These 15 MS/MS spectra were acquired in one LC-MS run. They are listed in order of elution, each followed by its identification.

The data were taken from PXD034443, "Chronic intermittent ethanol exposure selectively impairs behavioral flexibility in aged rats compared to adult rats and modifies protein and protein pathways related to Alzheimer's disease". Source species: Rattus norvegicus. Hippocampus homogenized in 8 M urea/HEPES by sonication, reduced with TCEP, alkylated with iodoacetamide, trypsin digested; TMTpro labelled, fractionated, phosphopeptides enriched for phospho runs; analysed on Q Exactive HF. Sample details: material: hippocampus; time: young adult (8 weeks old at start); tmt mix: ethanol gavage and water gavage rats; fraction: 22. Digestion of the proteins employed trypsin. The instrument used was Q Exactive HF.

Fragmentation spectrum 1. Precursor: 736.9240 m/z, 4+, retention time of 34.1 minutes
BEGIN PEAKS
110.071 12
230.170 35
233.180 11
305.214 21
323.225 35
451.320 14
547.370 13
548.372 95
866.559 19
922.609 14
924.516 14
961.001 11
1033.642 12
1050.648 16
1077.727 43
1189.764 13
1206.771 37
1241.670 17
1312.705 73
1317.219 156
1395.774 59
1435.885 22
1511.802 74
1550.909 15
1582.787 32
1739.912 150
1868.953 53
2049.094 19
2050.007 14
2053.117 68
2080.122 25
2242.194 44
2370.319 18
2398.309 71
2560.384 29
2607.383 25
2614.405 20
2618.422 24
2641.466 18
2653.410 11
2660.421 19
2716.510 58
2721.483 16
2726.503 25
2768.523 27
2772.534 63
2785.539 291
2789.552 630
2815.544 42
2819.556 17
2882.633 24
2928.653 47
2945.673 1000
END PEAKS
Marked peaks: 451.320 is y1+; 548.372 is y2+; 1077.727 is y4+; 1206.771 is y5+; 866.559 is b2+; 1395.774 is b6+; 305.214 is whole tag
Assignment: [TMTpro]-K[TMTpro]EEREDDIDEPK[TMTpro]PK[TMTpro]
Est. probability: 0.90
Modified residues: a TMTpro tag on the N-terminus, a TMTpro tag on K1, a TMTpro tag on K12 and a TMTpro tag on K14
Molecular formula: C104[13C]28H218N24[15N]8O41
Calculated monoisotopic mass: 2943.6659 Da
Order not shown by the fragments: K1-E2, E3-D6, D7-D9, P11-K12

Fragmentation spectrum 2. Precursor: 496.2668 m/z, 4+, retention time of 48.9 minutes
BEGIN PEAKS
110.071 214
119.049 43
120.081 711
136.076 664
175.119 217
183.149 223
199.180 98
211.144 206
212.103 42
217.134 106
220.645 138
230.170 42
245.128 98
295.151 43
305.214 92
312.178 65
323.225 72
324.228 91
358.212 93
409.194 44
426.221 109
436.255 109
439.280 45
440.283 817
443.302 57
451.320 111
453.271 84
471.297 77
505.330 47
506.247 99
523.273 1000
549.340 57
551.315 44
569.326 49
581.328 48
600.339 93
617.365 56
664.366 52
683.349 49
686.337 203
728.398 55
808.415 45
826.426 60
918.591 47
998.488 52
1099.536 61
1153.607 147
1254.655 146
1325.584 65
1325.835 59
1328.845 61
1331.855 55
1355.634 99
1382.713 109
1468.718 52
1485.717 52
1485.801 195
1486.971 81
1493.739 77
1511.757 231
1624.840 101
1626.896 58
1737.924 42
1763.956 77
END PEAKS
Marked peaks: 175.119 is y1+; 312.178 is y2+; 426.221 is y3+; 523.273 is y4+; 686.337 is y5+; 549.340 is b2+; 295.151 is y2-NH3+; 409.194 is y3-NH3+; 506.247 is y4-NH3+; 183.149 is internal PL-CO; 211.144 is internal PL; 212.103 is internal PN; 324.228 is internal PLI; 453.271 is internal PLIE; 581.328 is internal PLIEQ; 110.071 is Imm-H; 120.081 is Imm-F; 136.076 is Imm-Y; 305.214 is whole tag
Assignment: [TMTpro]-FPLIEQTYYPNHR
Est. probability: 0.99
Modified residues: a TMTpro tag on the N-terminus
Molecular formula: C87[13C]7H137N21[15N]2O24
Calculated monoisotopic mass: 1981.0382 Da
Order not shown by the fragments: F1-P2, L3-Y8

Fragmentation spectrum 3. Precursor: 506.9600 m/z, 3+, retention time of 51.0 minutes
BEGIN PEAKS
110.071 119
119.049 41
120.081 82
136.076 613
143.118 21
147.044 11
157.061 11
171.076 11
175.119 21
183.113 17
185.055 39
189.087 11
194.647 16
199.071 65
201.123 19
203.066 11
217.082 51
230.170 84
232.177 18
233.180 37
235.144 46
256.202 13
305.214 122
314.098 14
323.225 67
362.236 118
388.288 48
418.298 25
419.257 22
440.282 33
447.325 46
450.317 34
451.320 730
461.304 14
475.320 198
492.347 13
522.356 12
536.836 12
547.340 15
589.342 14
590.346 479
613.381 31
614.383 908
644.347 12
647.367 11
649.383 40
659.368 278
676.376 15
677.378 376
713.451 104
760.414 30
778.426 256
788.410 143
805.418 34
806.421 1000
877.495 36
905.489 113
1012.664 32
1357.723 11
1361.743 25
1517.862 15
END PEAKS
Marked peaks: 451.320 is y1+; 614.383 is y2+; 713.451 is y3+; 362.236 is b1+; 475.320 is b2+; 590.346 is b3+; 677.378 is b4+; 806.421 is b5+; 905.489 is b6+; 659.368 is b4-H2O+; 788.410 is b5-H2O+; 447.325 is a2+; 649.383 is a4+; 778.426 is a5+; 877.495 is a6+; 185.055 is internal DS-H2O; 189.087 is internal SE-CO; 199.071 is internal SE-H2O; 203.066 is internal DS; 217.082 is internal SE; 136.076 is Imm-Y; 305.214 is whole tag
Assignment: [TMTpro]-GIDSEVYK[TMTpro]
Est. probability: 0.99
Modified residues: a TMTpro tag on the N-terminus and a TMTpro tag on K8
Molecular formula: C56[13C]14H113N11[15N]4O21
Calculated monoisotopic mass: 1517.8587 Da
Order not shown by the fragments: none

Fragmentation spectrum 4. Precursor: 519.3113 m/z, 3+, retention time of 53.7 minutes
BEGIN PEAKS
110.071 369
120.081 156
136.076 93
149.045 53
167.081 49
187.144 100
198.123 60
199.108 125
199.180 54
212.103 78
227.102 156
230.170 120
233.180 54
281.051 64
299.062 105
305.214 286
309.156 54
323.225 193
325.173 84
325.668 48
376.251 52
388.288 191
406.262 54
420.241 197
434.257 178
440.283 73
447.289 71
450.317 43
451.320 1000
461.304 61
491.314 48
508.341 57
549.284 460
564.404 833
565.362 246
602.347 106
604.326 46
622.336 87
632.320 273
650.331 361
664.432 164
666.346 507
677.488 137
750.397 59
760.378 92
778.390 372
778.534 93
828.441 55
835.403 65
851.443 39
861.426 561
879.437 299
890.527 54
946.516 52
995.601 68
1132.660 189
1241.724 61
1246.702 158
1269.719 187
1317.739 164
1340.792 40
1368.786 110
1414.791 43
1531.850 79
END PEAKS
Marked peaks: 451.320 is y1+; 564.404 is y2+; 677.488 is y3+; 778.534 is y4+; 434.257 is b1+; 549.284 is b2+; 650.331 is b3+; 778.390 is b4+; 879.437 is b5+; 632.320 is b3-H2O+; 760.378 is b4-H2O+; 861.426 is b5-H2O+; 406.262 is a1+; 622.336 is a3+; 750.397 is a4+; 851.443 is a5+; 305.214 is whole tag
Assignment: [TMTpro]-EDTQTLLK[TMTpro]
Est. probability: 0.99
Modified residues: a TMTpro tag on the N-terminus and a TMTpro tag on K8
Molecular formula: C56[13C]14H120N12[15N]4O22
Calculated monoisotopic mass: 1554.9114 Da
Order not shown by the fragments: none

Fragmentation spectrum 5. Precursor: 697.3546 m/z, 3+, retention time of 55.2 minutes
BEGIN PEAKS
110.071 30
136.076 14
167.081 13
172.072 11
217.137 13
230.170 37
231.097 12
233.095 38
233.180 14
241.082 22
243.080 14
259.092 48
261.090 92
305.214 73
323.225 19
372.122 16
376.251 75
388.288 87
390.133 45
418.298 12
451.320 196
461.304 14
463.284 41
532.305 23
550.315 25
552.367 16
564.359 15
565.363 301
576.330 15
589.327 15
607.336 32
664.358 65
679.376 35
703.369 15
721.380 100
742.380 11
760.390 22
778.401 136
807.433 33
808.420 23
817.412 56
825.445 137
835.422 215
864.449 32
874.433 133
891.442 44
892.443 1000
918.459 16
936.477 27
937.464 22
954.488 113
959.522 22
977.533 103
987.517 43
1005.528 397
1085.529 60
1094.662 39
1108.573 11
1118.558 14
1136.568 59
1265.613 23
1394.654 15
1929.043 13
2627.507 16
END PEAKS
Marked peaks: 451.320 is y1+; 565.363 is y2+; 825.445 is y4+; 954.488 is y5+; 1085.529 is y6+; 376.251 is b1+; 463.284 is b2+; 550.315 is b3+; 607.336 is b4+; 664.358 is b5+; 721.380 is b6+; 778.401 is b7+; 835.422 is b8+; 892.443 is b9+; 1005.528 is b10+; 1136.568 is b11+; 1265.613 is b12+; 1394.654 is b13+; 679.376 is y3-NH3+; 807.433 is y4-H2O+; 808.420 is y4-NH3+; 936.477 is y5-H2O+; 937.464 is y5-NH3+; 532.305 is b3-H2O+; 589.327 is b4-H2O+; 703.369 is b6-H2O+; 760.390 is b7-H2O+; 817.412 is b8-H2O+; 874.433 is b9-H2O+; 987.517 is b10-H2O+; 1118.558 is b11-H2O+; 864.449 is a9+; 977.533 is a10+; 1108.573 is a11+; 172.072 is internal GGG; 231.097 is internal EE-CO; 233.095 is internal ME-CO; 241.082 is internal EE-H2O; 243.080 is internal ME-H2O; 259.092 is internal EE; 261.090 is internal ME; 372.122 is internal MEE-H2O; 390.133 is internal MEE; 305.214 is whole tag
Assignment: [TMTpro]-ASSGGGGGGLMEEMNK[TMTpro]
Est. probability: 0.99
Modified residues: a TMTpro tag on the N-terminus and a TMTpro tag on K16
Molecular formula: C73[13C]14H146N20[15N]4O30S2
Calculated monoisotopic mass: 2089.0429 Da
Order not shown by the fragments: none

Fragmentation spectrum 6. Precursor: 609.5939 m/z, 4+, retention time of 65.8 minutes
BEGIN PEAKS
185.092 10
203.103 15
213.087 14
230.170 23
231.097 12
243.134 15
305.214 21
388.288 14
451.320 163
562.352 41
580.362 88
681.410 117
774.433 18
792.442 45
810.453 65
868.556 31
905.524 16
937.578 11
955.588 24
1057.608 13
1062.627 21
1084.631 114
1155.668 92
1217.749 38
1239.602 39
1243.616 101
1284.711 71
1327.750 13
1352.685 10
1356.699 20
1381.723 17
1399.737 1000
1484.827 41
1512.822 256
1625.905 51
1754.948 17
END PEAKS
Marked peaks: 451.320 is y1+; 580.362 is y2+; 681.410 is y3+; 810.453 is y4+; 868.556 is b2+; 955.588 is b3+; 1084.631 is b4+; 1155.668 is b5+; 1284.711 is b6+; 1399.737 is b7+; 1512.822 is b8+; 1625.905 is b9+; 1754.948 is b10+; 562.352 is y2-H2O+; 792.442 is y4-H2O+; 905.524 is y5-H2O+; 937.578 is b3-H2O+; 1381.723 is b7-H2O+; 1484.827 is a8+; 203.103 is internal ET-CO; 213.087 is internal ET-H2O; 231.097 is internal ET; 243.134 is internal LE; 305.214 is whole tag
Assignment: [TMTpro]-MK[TMTpro]SEAEDILETEK[TMTpro]
Est. probability: 0.99
Modified residues: a TMTpro tag on the N-terminus, a TMTpro tag on K2 and a TMTpro tag on K13
Molecular formula: C87[13C]21H182N18[15N]6O35S
Calculated monoisotopic mass: 2434.3447 Da
Order not shown by the fragments: M1-K2

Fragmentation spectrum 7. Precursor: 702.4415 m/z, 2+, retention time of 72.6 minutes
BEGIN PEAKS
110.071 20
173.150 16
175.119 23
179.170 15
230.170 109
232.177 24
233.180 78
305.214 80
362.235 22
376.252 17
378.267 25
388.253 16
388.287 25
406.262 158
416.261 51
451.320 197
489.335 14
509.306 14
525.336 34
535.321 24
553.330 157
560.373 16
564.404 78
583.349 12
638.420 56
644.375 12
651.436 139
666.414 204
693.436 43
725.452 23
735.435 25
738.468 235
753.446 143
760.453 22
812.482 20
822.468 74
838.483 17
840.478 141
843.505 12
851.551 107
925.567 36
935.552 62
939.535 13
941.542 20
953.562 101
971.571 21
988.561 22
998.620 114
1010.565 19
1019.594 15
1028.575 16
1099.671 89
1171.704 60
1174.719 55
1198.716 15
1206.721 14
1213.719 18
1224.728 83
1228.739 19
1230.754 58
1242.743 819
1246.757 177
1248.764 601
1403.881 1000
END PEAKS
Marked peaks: 451.320 is y1+; 564.404 is y2+; 651.436 is y3+; 738.468 is y4+; 851.551 is y5+; 998.620 is y6+; 406.262 is b1+; 553.330 is b2+; 666.414 is b3+; 753.446 is b4+; 840.478 is b5+; 953.562 is b6+; 535.321 is b2-H2O+; 735.435 is b4-H2O+; 822.468 is b5-H2O+; 935.552 is b6-H2O+; 378.267 is a1+; 525.336 is a2+; 638.420 is a3+; 725.452 is a4+; 812.482 is a5+; 925.567 is a6+; 693.436 is precursor-H2O++; 1403.881 is precursor+; 305.214 is whole tag
Assignment: [TMTpro]-TFLSSLK[TMTpro]
Est. probability: 0.99
Modified residues: a TMTpro tag on the N-terminus and a TMTpro tag on K7
Molecular formula: C53[13C]14H112N10[15N]4O17
Calculated monoisotopic mass: 1402.8681 Da
Order not shown by the fragments: none

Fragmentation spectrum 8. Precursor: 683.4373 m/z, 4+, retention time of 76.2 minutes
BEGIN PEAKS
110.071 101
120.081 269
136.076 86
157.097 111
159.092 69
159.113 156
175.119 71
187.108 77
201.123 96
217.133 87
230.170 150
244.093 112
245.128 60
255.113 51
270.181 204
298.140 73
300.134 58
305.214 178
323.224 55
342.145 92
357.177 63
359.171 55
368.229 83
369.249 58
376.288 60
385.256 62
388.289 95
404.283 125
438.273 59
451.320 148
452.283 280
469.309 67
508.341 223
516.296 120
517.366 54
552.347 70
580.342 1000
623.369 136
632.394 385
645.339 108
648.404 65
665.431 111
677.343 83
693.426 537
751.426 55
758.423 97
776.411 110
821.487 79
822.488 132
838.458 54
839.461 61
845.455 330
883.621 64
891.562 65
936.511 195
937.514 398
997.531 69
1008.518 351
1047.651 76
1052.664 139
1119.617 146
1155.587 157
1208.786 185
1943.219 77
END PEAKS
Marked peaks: 451.320 is y1+; 883.621 is y2+; 1208.786 is y5+; 404.283 is b1+; 517.366 is b2+; 632.394 is b3+; 376.288 is a1+; 120.081 is Imm-F; 305.214 is whole tag
Assignment: [TMTpro]-VLDPFTIK[TMTpro]PLDK[TMTpro]K[TMTpro]
Est. probability: 0.90
Modified residues: a TMTpro tag on the N-terminus, a TMTpro tag on K8, a TMTpro tag on K12 and a TMTpro tag on K13
Molecular formula: C104[13C]28H220N20[15N]8O31
Calculated monoisotopic mass: 2729.7201 Da
Order not shown by the fragments: P4-K8, P9-D11

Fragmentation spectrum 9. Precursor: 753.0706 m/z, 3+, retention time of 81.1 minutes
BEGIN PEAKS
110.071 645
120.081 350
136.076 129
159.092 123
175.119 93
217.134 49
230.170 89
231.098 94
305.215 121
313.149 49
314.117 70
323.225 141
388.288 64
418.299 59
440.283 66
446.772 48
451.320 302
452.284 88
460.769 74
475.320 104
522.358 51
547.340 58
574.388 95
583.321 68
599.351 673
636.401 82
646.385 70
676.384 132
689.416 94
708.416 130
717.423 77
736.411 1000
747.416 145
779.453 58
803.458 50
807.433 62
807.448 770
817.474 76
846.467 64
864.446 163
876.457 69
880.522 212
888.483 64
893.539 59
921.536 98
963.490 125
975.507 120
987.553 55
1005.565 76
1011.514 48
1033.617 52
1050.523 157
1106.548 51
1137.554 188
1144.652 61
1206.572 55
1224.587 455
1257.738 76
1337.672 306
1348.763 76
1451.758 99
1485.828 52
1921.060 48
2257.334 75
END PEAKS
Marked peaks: 175.119 is y1+; 747.416 is y6+; 876.457 is y7+; 963.490 is y8+; 1050.523 is y9+; 1137.554 is y10+; 1224.587 is y11+; 1337.672 is y12+; 452.284 is b1+; 599.351 is b2+; 736.411 is b3+; 807.448 is b4+; 460.769 is b5++; 1033.617 is b6+; 583.321 is y5-NH3+; 1206.572 is y11-H2O+; 708.416 is a3+; 779.453 is a4+; 313.149 is internal PSQ; 110.071 is Imm-H; 120.081 is Imm-F; 305.215 is whole tag
Assignment: [TMTpro]-FFHAIISSSSEFPSQLR
Est. probability: 0.99
Modified residues: a TMTpro tag on the N-terminus
Molecular formula: C98[13C]7H158N24[15N]2O29
Calculated monoisotopic mass: 2256.1864 Da
Order not shown by the fragments: F12-L16

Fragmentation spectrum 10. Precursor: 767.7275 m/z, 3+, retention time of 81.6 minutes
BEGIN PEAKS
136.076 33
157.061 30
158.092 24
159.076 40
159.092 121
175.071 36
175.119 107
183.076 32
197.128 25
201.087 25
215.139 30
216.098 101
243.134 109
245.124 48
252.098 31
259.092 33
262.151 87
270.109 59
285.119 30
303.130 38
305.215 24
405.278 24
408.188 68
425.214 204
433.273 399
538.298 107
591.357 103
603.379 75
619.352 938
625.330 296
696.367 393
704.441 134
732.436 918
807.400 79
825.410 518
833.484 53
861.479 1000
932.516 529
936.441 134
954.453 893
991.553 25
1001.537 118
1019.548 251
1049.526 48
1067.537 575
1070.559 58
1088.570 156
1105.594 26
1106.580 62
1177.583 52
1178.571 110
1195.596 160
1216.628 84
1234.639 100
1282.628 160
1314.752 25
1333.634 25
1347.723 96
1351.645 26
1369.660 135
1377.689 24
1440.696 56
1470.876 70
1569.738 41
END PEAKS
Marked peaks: 175.119 is y1+; 262.151 is y2+; 425.214 is y3+; 538.298 is y4+; 625.330 is y5+; 696.367 is y6+; 825.410 is y7+; 954.453 is y8+; 1067.537 is y9+; 1195.596 is y10+; 1282.628 is y11+; 1369.660 is y12+; 1440.696 is y13+; 1569.738 is y14+; 433.273 is b1+; 619.352 is b2+; 732.436 is b3+; 861.479 is b4+; 932.516 is b5+; 1019.548 is b6+; 1106.580 is b7+; 1234.639 is b8+; 1347.723 is b9+; 158.092 is y1-NH3+; 245.124 is y2-NH3+; 408.188 is y3-NH3+; 807.400 is y7-H2O+; 936.441 is y8-H2O+; 1049.526 is y9-H2O+; 1177.583 is y10-H2O+; 1178.571 is y10-NH3+; 1351.645 is y12-H2O+; 1001.537 is b6-H2O+; 1088.570 is b7-H2O+; 1216.628 is b8-H2O+; 405.278 is a1+; 591.357 is a2+; 704.441 is a3+; 833.484 is a4+; 991.553 is a6+; 157.061 is internal SS-H2O; 159.076 is internal AS; 175.071 is internal SS; 183.076 is internal EA-H2O; 201.087 is internal EA; 215.139 is internal LE-CO; 216.098 is internal SQ; 243.134 is internal LE; 259.092 is internal EE; 285.119 is internal SSQ-H2O; 303.130 is internal SSQ; 136.076 is Imm-Y; 159.092 is Imm-W; 305.215 is whole tag
Assignment: [TMTpro]-QWLEASSQLEEASIYSR
Est. probability: 0.99
Modified residues: a TMTpro tag on the N-terminus
Molecular formula: C95[13C]7H158N24[15N]2O34
Calculated monoisotopic mass: 2300.1609 Da
Order not shown by the fragments: none

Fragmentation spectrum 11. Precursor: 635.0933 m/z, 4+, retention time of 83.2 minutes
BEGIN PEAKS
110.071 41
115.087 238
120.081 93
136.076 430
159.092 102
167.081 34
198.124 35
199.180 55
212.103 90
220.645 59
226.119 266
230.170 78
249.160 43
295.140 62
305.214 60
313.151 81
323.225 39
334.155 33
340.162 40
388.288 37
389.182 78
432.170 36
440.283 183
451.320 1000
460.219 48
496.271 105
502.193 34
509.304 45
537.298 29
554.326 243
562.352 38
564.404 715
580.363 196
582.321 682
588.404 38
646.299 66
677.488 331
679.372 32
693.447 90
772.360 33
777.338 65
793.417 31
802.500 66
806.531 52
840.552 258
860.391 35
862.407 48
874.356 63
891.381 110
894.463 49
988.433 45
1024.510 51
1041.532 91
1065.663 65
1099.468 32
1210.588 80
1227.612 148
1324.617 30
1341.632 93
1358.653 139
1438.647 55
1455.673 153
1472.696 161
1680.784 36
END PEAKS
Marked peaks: 451.320 is y1+; 564.404 is y2+; 677.488 is y3+; 840.552 is y4+; 1065.663 is y6+; 582.321 is b2+; 679.372 is b3+; 793.417 is b4+; 894.463 is b5+; 1041.532 is b6+; 1227.612 is b7+; 1358.653 is b8+; 1472.696 is b9+; 1024.510 is b6-NH3+; 1210.588 is b7-NH3+; 1341.632 is b8-NH3+; 1455.673 is b9-NH3+; 1680.784 is b11-NH3+; 554.326 is a2+; 198.124 is internal PQ-CO; 212.103 is internal PN; 226.119 is internal PQ; 295.140 is internal PNT-H2O; 313.151 is internal PNT; 334.155 is internal FW; 340.162 is internal NPQ; 389.182 is internal PQY; 432.170 is internal WMN; 460.219 is internal PNTF; 646.299 is internal PNTFW; 777.338 is internal PNTFWM; 120.081 is Imm-F; 136.076 is Imm-Y; 159.092 is Imm-W; 305.214 is whole tag
Assignment: [TMTpro]-NYPNTFWMNPQYLIK[TMTpro]
Est. probability: 0.99
Modified residues: a TMTpro tag on the N-terminus and a TMTpro tag on K15
Molecular formula: C108[13C]14H179N23[15N]4O29S
Calculated monoisotopic mass: 2536.3434 Da
Order not shown by the fragments: N1-Y2, P10-Q11

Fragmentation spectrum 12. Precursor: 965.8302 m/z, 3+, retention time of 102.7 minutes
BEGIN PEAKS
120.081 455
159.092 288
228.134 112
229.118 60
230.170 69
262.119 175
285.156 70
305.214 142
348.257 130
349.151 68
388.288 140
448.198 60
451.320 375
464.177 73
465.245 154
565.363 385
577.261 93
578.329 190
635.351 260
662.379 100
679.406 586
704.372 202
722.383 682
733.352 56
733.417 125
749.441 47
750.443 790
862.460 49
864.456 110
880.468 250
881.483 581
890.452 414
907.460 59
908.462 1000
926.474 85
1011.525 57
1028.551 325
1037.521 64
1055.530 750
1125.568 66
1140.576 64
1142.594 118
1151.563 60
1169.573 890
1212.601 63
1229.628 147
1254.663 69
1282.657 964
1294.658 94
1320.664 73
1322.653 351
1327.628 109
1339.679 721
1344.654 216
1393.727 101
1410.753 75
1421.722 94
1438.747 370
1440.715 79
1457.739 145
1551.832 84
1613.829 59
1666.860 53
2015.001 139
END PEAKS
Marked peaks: 451.320 is y1+; 565.363 is y2+; 679.406 is y3+; 750.443 is y4+; 881.483 is y5+; 1028.551 is y6+; 1142.594 is y7+; 1229.628 is y8+; 1344.654 is y9+; 1457.739 is y10+; 1613.829 is y12+; 465.245 is b1+; 578.329 is b2+; 635.351 is b3+; 722.383 is b4+; 908.462 is b5+; 1055.530 is b6+; 1169.573 is b7+; 1282.657 is b8+; 1339.679 is b9+; 1438.747 is b10+; 1551.832 is b11+; 1666.860 is b12+; 2015.001 is b15+; 662.379 is y3-NH3+; 733.417 is y4-NH3+; 864.456 is y5-NH3+; 1011.525 is y6-NH3+; 1125.568 is y7-NH3+; 1212.601 is y8-NH3+; 1327.628 is y9-NH3+; 1440.715 is y10-NH3+; 704.372 is b4-H2O+; 890.452 is b5-H2O+; 1037.521 is b6-H2O+; 1151.563 is b7-H2O+; 1322.653 is b9-NH3+; 1421.722 is b10-NH3+; 880.468 is a5+; 1254.663 is a8+; 1410.753 is a10+; 228.134 is internal NL; 229.118 is internal LD; 262.119 is internal FN; 285.156 is internal NLG; 349.151 is internal SNF; 448.198 is internal WFN; 464.177 is internal DSNF; 120.081 is Imm-F; 159.092 is Imm-W; 305.214 is whole tag
Assignment: [TMTpro]-C[Carbamidomethyl]LGSWFNLGVLDSNFMANNK[TMTpro]
Est. probability: 0.99
Modified residues: a TMTpro tag on the N-terminus, carbamidomethylation on C1 and a TMTpro tag on K20
Molecular formula: C117[13C]14H201N29[15N]4O36S2
Calculated monoisotopic mass: 2894.4705 Da
Order not shown by the fragments: none

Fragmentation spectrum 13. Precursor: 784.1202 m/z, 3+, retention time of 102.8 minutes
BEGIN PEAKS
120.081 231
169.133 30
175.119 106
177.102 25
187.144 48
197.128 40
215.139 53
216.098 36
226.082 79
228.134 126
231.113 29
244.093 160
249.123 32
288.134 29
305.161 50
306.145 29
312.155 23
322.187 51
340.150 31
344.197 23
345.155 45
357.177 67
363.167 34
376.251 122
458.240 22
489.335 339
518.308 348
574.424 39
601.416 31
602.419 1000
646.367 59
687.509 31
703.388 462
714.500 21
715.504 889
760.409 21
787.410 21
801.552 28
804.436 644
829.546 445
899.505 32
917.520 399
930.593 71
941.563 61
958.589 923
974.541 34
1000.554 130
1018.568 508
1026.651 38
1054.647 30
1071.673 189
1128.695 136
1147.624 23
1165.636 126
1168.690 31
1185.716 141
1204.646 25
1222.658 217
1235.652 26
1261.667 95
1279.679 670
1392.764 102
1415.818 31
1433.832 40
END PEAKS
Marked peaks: 175.119 is y1+; 322.187 is y2+; 518.308 is y4+; 646.367 is y5+; 703.388 is y6+; 804.436 is y7+; 917.520 is y8+; 1018.568 is y9+; 1165.636 is y10+; 1222.658 is y11+; 1279.679 is y12+; 1392.764 is y13+; 376.251 is b1+; 489.335 is b2+; 602.419 is b3+; 715.504 is b4+; 829.546 is b5+; 958.589 is b6+; 1071.673 is b7+; 1128.695 is b8+; 1185.716 is b9+; 1433.832 is b11+; 305.161 is y2-NH3+; 787.410 is y7-NH3+; 899.505 is y8-H2O+; 1000.554 is y9-H2O+; 1147.624 is y10-H2O+; 1204.646 is y11-H2O+; 1261.667 is y12-H2O+; 941.563 is b6-NH3+; 1054.647 is b7-NH3+; 1168.690 is b9-NH3+; 1415.818 is b11-H2O+; 574.424 is a3+; 687.509 is a4+; 801.552 is a5+; 930.593 is a6+; 169.133 is internal PV-CO; 187.144 is internal TL-CO; 197.128 is internal PV; 215.139 is internal TL; 216.098 is internal NE-CO; 226.082 is internal NE-H2O; 228.134 is internal LN; 231.113 is internal FT-H2O; 244.093 is internal NE; 249.123 is internal FT; 288.134 is internal GFT-H2O; 306.145 is internal GFT; 344.197 is internal PVF; 357.177 is internal LNE; 363.167 is internal GGFT; 120.081 is Imm-F
Assignment: [TMTpro]-ALLLNELGGFTLTGQPVFR
Est. probability: 0.99
Modified residues: a TMTpro tag on the N-terminus
Molecular formula: C103[13C]7H177N25[15N]2O29
Calculated monoisotopic mass: 2349.3381 Da
Order not shown by the fragments: P16-V17

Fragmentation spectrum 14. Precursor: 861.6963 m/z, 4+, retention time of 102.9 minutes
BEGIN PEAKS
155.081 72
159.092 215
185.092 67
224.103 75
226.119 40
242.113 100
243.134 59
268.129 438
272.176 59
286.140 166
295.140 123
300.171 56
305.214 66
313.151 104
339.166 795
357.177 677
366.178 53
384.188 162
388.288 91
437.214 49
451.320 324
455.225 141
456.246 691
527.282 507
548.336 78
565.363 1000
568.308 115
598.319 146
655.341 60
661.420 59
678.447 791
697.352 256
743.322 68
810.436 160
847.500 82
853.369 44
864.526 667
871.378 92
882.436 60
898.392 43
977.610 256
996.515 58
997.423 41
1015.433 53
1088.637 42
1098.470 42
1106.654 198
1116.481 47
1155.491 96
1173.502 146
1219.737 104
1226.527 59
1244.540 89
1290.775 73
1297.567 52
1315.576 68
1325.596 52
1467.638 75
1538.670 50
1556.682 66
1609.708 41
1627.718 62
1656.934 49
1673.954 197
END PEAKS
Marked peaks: 451.320 is y1+; 565.363 is y2+; 678.447 is y3+; 864.526 is y4+; 977.610 is y5+; 1106.654 is y6+; 1219.737 is y7+; 1290.775 is y8+; 1673.954 is y13+; 185.092 is b2+; 286.140 is b3+; 357.177 is b4+; 456.246 is b5+; 527.282 is b6+; 598.319 is b7+; 655.341 is b8+; 548.336 is y2-NH3+; 661.420 is y3-NH3+; 847.500 is y4-NH3+; 1088.637 is y6-H2O+; 1656.934 is y13-NH3+; 268.129 is b3-H2O+; 339.166 is b4-H2O+; 882.436 is b11-H2O+; 155.081 is internal PG; 224.103 is internal GSP-H2O; 226.119 is internal PAG; 242.113 is internal GSP; 243.134 is internal LE; 272.176 is internal LW-CO; 300.171 is internal LW; 313.151 is internal GSPA; 384.188 is internal PGSAA; 455.225 is internal PGSAAA; 159.092 is Imm-W; 305.214 is whole tag
Assignment: [Acetyl]-AATAVAAGTGSPAGTESAEGAPGSAAALELWLNK[TMTpro]
Est. probability: 0.90
Modified residues: acetylation on the N-terminus and a TMTpro tag on K34
Molecular formula: C143[13C]7H240N38[15N]2O52
Calculated monoisotopic mass: 3442.7541 Da
Order not shown by the fragments: A1-A2, T9-A21, P22-A26

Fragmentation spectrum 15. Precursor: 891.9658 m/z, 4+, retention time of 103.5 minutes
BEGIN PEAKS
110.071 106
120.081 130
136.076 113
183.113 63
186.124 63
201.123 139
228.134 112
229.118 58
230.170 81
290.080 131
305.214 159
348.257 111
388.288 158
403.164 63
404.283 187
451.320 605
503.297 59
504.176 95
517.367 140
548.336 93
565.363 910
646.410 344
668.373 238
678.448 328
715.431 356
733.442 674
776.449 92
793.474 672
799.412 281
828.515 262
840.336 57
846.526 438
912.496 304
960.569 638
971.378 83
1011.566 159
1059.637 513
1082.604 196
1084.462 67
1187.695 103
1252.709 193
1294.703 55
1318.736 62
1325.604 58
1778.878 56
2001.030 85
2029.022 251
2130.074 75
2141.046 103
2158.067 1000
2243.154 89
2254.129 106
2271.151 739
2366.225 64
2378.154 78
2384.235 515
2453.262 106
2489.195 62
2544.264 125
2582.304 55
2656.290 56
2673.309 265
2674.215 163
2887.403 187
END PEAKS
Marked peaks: 451.320 is y1+; 565.363 is y2+; 678.448 is y3+; 793.474 is y4+; 1294.703 is y8+; 2378.154 is y17+; 404.283 is b1+; 517.367 is b2+; 646.410 is b3+; 733.442 is b4+; 846.526 is b5+; 960.569 is b6+; 1059.637 is b7+; 1187.695 is b8+; 1318.736 is b9+; 1778.878 is b13+; 2029.022 is b15+; 2158.067 is b16+; 2271.151 is b17+; 2384.235 is b18+; 2544.264 is b19+; 2673.309 is b20+; 2887.403 is b22+; 548.336 is y2-NH3+; 776.449 is y4-NH3+; 2489.195 is y18-NH3+; 715.431 is b4-H2O+; 828.515 is b5-H2O+; 2141.046 is b16-NH3+; 2254.129 is b17-NH3+; 2366.225 is b18-H2O+; 2656.290 is b20-NH3+; 2001.030 is a15+; 2130.074 is a16+; 2243.154 is a17+; 183.113 is internal SI-H2O; 201.123 is internal SI; 228.134 is internal IN; 229.118 is internal EV; 290.080 is internal C[Carbamidomethyl]E; 403.164 is internal LC[Carbamidomethyl]E; 504.176 is internal QMDE; 110.071 is Imm-H; 305.214 is whole tag
Assignment: [TMTpro]-VLESINVQMDEDTLHEILC[Carbamidomethyl]EVDLNK[TMTpro]
Est. probability: 0.99
Modified residues: a TMTpro tag on the N-terminus, carbamidomethylation on C19 and a TMTpro tag on K25
Molecular formula: C141[13C]14H256N34[15N]4O52S2
Calculated monoisotopic mass: 3563.8348 Da
Order not shown by the fragments: D10-T13, L14-H15